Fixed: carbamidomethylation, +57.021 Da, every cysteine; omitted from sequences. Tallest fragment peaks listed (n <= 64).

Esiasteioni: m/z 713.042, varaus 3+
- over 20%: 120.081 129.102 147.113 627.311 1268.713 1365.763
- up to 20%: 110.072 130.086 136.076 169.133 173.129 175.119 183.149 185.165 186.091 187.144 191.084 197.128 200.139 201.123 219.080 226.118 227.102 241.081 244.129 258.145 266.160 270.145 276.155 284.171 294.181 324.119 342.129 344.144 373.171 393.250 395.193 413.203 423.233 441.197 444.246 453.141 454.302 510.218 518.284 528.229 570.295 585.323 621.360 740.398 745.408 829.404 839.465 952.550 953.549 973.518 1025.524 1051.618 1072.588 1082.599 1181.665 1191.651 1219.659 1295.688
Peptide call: (pyro)-QETVSMIPPVVLDVQPHHK
Reliability: near certain, 99%
Other possibilities: none
PTMs: cyclisation to pyroglutamate on the N-terminus
Molecular formula: C96H153N25O28S
Explained intensity: 59%
Cleavages seen: 12 of 18
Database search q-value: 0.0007
Peak labels: {"immonium H": 110.072, "y1-H2O": 129.102, "y1-NH3": 130.086, "y1": 147.113, "int(PV-CO)": 169.133, "int(TV-CO)": 173.129, "int(SM-CO)": 191.084, "int(PV)": 197.128, "int(TV)": 201.123, "int(SM)": 219.080, "int(QP)": 226.118, "b2": 241.081, "y2-H2O": 266.160, "y2": 284.171, "int(PPV)": 294.181, "b3-H2O": 324.119, "b3": 342.129, "int(PPVV)": 393.250, "a4": 413.203, "b4": 441.197, "b5-H2O": 510.218, "y4": 518.284, "b5": 528.229, "int(PPVVLD)": 621.360, "y6": 745.408, "y8": 973.518, "y9": 1072.588, "y11": 1268.713, "y12": 1365.763}

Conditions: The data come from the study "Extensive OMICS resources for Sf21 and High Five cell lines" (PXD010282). Species listed for the study: Spodoptera frugiperda and Trichoplusia ni. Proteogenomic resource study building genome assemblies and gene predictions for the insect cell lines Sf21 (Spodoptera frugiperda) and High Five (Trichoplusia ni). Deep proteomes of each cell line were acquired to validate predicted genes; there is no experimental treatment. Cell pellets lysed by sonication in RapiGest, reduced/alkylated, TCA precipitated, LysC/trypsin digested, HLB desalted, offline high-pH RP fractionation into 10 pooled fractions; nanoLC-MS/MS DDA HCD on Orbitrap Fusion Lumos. Sample details: strain: Sf21; material: cells; extract: tryptic peptides, high pH reversed-phase prefractionated; method: MaxQuant Andromeda peak list, HCD FTMS. Proteolytic enzyme: trypsin. Peaks come from MaxQuant's processed lists, in which most multiply charged fragments are given as 1+.